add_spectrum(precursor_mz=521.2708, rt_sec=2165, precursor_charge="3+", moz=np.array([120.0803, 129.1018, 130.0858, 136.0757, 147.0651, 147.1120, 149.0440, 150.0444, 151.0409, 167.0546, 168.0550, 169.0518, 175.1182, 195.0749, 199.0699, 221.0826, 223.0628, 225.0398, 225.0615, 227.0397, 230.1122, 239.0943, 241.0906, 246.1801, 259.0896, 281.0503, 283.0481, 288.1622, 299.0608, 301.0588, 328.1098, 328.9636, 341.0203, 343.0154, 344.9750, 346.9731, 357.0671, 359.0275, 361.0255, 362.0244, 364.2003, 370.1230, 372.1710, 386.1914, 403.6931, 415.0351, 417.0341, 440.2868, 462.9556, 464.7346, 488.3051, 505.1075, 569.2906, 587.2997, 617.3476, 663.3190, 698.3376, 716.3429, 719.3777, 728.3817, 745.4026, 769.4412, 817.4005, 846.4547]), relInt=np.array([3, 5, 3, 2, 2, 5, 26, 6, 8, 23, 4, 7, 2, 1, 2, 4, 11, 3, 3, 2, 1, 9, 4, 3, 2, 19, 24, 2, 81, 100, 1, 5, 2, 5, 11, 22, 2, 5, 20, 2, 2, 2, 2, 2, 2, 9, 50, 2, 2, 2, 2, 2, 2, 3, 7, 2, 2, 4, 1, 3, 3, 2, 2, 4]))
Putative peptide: KLEESETQEEIVK (highly likely, 90%)
Theoretical neutral mass: 1560.7883 Da
Precursor mass error: +1.5 ppm
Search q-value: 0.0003
Measured neutral mass: 1560.791 Da
Order not fixed by the main ion series: K1-S5, E10-I11
Explained peaks:
| m/z | ion |
|---|---|
| 617.3476 | y5 |
| 129.1018 | y1-H2O |
| 147.1120 | y1 |
| 846.4547 | y7 |
| 716.3429 | b6 |
| 587.2997 | b5 |
| 745.4026 | y6 |
| 246.1801 | y2 |
| 130.0858 | y1-NH3 |
| 728.3817 | y6-NH3 |
| 488.3051 | y4 |
| 569.2906 | b5-H2O |
| 698.3376 | b6-H2O |
| 364.2003 | y6-H2O^2 |

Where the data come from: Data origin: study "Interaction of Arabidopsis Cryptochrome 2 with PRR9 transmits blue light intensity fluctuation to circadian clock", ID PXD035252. The specimen is from Arabidopsis thaliana. Sample details: genotype: PRR9:PRR9-GFP transgenic; material: seedlings; treatment: blue light 40 µmol m-2 s-1; time: 5 h blue light from ZT0 (ZT5); medium: MS medium with 3% sucrose; extract: GFP-Trap immunoprecipitation of PRR9-GFP, on-bead trypsin digest. Proteolysis was carried out with trypsin. MS/MS on Orbitrap Fusion Lumos, fragmentation by HCD.